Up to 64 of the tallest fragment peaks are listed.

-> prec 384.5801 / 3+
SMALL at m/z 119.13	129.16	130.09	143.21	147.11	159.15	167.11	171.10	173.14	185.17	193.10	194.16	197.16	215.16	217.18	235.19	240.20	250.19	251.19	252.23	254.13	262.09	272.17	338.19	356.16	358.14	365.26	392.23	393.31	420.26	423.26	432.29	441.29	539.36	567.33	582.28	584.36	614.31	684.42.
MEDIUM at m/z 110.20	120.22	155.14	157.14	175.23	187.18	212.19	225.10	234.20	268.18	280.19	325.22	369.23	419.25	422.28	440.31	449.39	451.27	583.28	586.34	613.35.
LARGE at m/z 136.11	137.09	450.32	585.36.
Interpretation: R[Label:13C(6)15N(4)]LLGYVATLK[Label:13C(6)15N(2)], confident
Elemental formula: C41[13C]12H92N8[15N]6O13
Theoretical neutral mass: 1150.7193 Da
Precursor error: -0.7 ppm
Bonds covered: 8 of 9
Protein: Cold shock domain-containing protein E1 (CSDE1, O75534)
Position in protein: 518-527
Protein's organism: Homo sapiens
Measured neutral mass: 1150.718 Da
Peaks accounted for:
- y1, 155.14
- y2, 268.18
- y3, 369.23
- y3(2+), 185.17
- y4, 440.31
- y5, 539.36
- b2, 280.19
- b3, 393.31
- b3(2+), 197.16
- b4, 450.32
- b5, 613.35
- b7(2+), 392.23
- y2-H2O, 250.19
- b4-H2O, 432.29
- a2, 252.23
- a3, 365.26
- y4-H2O or a4, 422.28
- imm Y, 136.11
- y4 M+1, 441.29
- b4 M+1, 451.27
- b5 M+1, 614.31

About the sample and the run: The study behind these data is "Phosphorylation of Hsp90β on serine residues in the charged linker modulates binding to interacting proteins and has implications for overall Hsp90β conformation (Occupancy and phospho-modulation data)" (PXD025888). The sample under study is from Homo sapiens. Measurements were performed with Orbitrap Fusion as the instrument. Fragment m/z values are accurate only to about 0.5.